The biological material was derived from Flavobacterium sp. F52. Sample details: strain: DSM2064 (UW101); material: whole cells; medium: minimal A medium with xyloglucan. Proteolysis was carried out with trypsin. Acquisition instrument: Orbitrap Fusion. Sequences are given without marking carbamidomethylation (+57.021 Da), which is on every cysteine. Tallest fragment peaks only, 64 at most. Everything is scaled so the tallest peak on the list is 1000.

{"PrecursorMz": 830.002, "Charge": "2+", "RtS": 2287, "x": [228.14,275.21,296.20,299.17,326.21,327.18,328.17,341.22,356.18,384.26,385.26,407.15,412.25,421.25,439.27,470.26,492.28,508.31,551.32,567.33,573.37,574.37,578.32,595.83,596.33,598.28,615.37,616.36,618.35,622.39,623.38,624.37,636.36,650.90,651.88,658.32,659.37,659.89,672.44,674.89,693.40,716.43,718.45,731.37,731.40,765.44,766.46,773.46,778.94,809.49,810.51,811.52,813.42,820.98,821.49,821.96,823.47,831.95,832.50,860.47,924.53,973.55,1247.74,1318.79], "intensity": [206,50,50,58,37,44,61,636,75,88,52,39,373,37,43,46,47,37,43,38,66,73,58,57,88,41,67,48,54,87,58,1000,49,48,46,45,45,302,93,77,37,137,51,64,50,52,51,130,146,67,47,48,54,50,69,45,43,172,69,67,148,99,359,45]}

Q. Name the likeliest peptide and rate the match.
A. LNLAPLLDHVNAIKK
Confidence in the match: 99%
Close rivals: none

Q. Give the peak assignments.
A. {"275.21": "y2", "573.37": "y5", "672.44": "y6", "809.49": "y7", "924.53": "y8", "1247.74": "y11", "624.37": "y11++", "1318.79": "y12", "659.89": "y12++", "716.43": "y13++", "773.46": "y14++", "228.14": "b2", "341.22": "b3", "412.25": "b4", "622.39": "b6", "636.36": "b12++", "567.33": "y10-NH3++", "615.37": "y11-H2O++", "650.90": "y12-H2O++", "492.28": "b5-NH3", "718.45": "b7-NH3", "832.50": "b8-H2O", "384.26": "a4", "820.98": "prec-H2O++", "821.49": "prec-NH3++", "299.17": "int. NLA"}

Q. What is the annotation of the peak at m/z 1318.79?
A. For m/z 1318.79, the assignment is y12: the last 12 residues (APLLDHVNAIKK), charge 1+.

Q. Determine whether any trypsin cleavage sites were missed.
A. Count: 1. Location: after K14.